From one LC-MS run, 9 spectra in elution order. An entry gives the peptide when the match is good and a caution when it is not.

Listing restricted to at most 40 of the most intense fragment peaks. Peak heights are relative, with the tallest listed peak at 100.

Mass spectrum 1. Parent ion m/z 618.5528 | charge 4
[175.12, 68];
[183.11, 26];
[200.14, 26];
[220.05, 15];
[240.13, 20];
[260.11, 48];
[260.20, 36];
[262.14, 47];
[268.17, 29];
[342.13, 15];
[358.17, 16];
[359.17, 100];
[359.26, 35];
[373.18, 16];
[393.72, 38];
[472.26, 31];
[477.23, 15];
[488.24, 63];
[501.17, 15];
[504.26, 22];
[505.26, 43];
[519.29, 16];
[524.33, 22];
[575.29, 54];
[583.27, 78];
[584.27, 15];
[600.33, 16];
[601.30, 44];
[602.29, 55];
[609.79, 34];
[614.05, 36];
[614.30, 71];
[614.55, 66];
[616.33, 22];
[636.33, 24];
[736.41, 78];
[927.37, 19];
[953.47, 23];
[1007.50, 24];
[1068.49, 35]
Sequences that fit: {"QVEKNDDDQKIEQDGIKPEDK": "probable, 90%"}
Precursor error: -0.1 ppm
Cleavages seen: 5 of 20
Peak assignments: precursor-NH3++++ (614.30), precursor-NH3++++ isotope (614.55), y4 (488.24), y2 (262.14), y7++ (393.72), precursor-H2O++++ (614.05), a2 (200.14), y11++ (636.33), y5 (616.33), b8-NH3 (927.37), internal KND (358.17), internal PED (342.13)

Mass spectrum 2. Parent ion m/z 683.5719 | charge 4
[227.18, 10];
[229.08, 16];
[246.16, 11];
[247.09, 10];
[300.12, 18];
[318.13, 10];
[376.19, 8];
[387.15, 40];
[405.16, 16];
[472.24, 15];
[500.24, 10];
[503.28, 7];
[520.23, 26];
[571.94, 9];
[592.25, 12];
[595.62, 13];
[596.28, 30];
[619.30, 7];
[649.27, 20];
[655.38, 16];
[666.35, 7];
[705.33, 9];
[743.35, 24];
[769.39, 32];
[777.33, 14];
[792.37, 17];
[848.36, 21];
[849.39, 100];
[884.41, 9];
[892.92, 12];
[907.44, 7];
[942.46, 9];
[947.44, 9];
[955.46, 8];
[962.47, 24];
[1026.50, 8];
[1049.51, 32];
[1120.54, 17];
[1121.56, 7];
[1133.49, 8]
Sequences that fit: {"AKC(+57.02)FEKNEAIQAAHDAVAQEGQC(+57.02)R": "probable, 90%"}
Precursor error: -0.6 ppm
Cleavages seen: 7 of 23
Peak assignments: y4 (520.23), y5 (649.27), y6 (777.33), b16+++ (595.62), b16++ (892.92), b17++ (942.46), y8 (947.44), b15+++ (571.94), b16-NH3++ (884.41), y10 (1133.49)

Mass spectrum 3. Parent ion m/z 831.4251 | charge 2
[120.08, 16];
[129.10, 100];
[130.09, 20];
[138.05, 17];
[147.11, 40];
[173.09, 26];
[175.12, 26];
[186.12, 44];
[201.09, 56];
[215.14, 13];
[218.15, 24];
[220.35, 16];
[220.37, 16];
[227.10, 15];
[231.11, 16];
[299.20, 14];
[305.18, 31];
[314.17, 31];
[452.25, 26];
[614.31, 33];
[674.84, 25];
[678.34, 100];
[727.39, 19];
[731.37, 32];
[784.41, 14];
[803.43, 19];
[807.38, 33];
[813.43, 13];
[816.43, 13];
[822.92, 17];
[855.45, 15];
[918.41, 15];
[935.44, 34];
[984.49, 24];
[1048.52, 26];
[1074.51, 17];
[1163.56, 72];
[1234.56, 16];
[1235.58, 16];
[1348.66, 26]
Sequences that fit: {"AELGKDLQEPEFSAK": "confident, 99%"}
Precursor error: +2.9 ppm
Cleavages seen: 11 of 14
Peak assignments: y6 (678.34), y1-H2O (129.10), y10 (1163.56), b2 (201.09), internal GK (186.12), y1 (147.11), y8 (935.44), b6 (614.31), y7 (807.38), y13++ (731.37), y3 (305.18), b3 (314.17), y9 (1048.52), y4 (452.25), y12 (1348.66), a2 (173.09), y12++ (674.84), y2 (218.15), b9 (984.49), y1-NH3 (130.09), b7 (727.39), immonium F (120.08), y8-NH3 (918.41), b8 (855.45), internal EP (227.10), internal LGK (299.20)

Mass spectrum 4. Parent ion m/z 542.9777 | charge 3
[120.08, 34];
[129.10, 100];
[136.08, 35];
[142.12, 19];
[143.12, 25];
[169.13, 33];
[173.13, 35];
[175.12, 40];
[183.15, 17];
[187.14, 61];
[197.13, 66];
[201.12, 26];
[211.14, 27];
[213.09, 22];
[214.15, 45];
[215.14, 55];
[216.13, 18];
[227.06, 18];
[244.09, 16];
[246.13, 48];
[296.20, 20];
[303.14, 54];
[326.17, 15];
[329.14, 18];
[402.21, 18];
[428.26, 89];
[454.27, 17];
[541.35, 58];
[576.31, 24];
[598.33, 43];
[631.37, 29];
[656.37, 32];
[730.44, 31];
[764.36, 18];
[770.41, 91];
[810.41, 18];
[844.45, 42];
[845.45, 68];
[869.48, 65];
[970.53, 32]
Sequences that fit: {"ISKPDLKPFTPEVR": "possible, 60%"}
Peak assignments: y7 (845.45), y1 (175.12), a2 (173.13), immonium F (120.08), b2 (201.12)

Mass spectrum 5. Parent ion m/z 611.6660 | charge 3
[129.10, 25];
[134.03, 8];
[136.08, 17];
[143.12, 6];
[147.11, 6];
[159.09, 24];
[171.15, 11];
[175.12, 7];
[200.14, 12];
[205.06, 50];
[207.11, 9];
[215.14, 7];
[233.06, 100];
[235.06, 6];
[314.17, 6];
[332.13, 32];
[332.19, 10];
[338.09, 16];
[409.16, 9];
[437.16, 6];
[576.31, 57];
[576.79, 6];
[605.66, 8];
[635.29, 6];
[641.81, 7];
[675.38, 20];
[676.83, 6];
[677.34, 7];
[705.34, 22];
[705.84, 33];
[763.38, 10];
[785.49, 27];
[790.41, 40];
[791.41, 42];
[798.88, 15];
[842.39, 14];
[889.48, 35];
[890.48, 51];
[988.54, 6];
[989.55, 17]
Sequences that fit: {"ELDKVVTTAIKEETEK": "possible, 60%"}
Peak assignments: y1-H2O (129.10), y6 (763.38), precursor-H2O+++ (605.66), a2 (215.14), y5 (635.29), y1 (147.11)

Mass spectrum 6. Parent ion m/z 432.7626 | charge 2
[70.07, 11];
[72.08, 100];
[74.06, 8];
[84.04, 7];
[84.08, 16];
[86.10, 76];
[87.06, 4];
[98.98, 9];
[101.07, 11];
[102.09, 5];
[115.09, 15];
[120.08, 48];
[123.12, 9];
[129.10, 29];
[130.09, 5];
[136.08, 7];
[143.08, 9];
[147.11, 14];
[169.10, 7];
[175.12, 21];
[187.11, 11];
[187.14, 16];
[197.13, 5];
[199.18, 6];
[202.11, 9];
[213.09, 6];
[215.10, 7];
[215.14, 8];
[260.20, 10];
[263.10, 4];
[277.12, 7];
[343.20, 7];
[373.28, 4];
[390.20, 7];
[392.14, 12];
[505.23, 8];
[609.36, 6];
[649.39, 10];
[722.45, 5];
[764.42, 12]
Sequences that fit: {"AALTTLFK": "probable, 90%"}
Precursor error: -1.2 ppm
Cleavages seen: 3 of 7
Peak assignments: immonium L/I (86.10), immonium F (120.08), y1-H2O (129.10), immonium K-NH3 (84.08), a2 (115.09), y1 (147.11), b2 (143.08), immonium T (74.06), y5 (609.36), y1-NH3 (130.09), y6 (722.45)

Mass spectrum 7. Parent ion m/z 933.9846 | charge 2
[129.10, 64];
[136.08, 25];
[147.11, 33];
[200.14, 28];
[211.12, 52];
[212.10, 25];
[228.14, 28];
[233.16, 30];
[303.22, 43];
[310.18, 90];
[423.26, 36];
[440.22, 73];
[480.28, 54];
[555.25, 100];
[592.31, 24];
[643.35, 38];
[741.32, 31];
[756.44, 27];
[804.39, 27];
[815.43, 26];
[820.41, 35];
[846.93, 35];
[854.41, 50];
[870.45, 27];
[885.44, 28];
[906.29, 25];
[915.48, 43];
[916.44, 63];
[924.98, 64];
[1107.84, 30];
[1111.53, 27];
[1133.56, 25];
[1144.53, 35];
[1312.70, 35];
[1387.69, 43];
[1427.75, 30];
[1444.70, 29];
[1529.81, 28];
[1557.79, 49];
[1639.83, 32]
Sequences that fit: {"ARPDDGELKELYGLYK": "confident, 99%"}
Precursor error: +1.2 ppm
Cleavages seen: 11 of 15
Peak assignments: b5 (555.25), y2 (310.18), b4 (440.22), precursor-H2O++ (924.98), y1-H2O (129.10), y4 (480.28), b2-NH3 (211.12), b8 (854.41), b14 (1557.79), b12 (1387.69), y5 (643.35), y3 (423.26), y11 (1312.70), y14++ (820.41), y1 (147.11), y14 (1639.83), b7 (741.32), y12 (1427.75), b13 (1444.70), b2 (228.14), a14 (1529.81), y6 (756.44), b10 (1111.53), immonium Y (136.08)

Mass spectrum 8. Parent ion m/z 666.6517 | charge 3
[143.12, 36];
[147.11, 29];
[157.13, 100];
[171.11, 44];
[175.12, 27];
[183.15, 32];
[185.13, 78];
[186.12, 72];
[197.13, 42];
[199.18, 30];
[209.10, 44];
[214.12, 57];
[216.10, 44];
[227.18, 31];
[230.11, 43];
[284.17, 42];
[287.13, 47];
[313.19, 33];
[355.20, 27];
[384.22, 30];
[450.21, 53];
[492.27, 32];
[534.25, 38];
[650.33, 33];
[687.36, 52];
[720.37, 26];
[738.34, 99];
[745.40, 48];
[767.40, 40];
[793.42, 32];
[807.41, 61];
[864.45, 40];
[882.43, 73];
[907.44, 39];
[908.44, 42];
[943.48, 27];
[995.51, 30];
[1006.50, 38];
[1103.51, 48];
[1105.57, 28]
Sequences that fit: {"NVVAVGAGFC(+57.02)DGLGFGDNTK": "probable, 90%"}
Precursor error: +1.0 ppm
Cleavages seen: 7 of 19
Peak assignments: y7 (738.34), a2 (186.12), b2 (214.12), y4-H2O++ (230.11), y9 (908.44), y5 (534.25), b3 (313.19), b4 (384.22), y1 (147.11)

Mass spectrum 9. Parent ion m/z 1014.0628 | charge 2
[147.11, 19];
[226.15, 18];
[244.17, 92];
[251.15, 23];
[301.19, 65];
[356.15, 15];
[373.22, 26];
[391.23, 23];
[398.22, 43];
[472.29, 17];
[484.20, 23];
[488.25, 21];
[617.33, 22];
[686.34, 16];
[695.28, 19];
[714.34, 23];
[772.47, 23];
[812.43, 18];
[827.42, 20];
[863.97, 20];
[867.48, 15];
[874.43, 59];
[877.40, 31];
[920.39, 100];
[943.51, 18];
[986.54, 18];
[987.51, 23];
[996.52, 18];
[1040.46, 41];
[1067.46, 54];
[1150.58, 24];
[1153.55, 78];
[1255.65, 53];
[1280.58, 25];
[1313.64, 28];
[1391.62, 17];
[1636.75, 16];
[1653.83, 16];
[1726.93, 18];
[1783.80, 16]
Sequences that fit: {"KAQDEGLLSDVVPFKVPGK": "possible, 60%"}
Peak assignments: y3 (301.19), b12 (1255.65), y7 (772.47), b16++ (863.97), y1 (147.11), b16 (1726.93)
Likely co-fragmented peptide: VLGFC(+57.02)HYYLPEEQFPK, charge 2, m/z 1013.99; its peaks: y2 (244.17), y3 (391.23), b6 (714.34), y7 (874.43), b7 (877.40), y8 (987.51), b8 (1040.46), y9 (1150.58), b9 (1153.55), y10 (1313.64), b13 (1636.75)

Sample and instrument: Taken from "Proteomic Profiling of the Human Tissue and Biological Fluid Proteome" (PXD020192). The sample was obtained from Homo sapiens. The sample: material: medulla oblongata; clinical group: normal. Protein cleavage by trypsin. The instrument was Q Exactive HF, and the fragmentation method was HCD.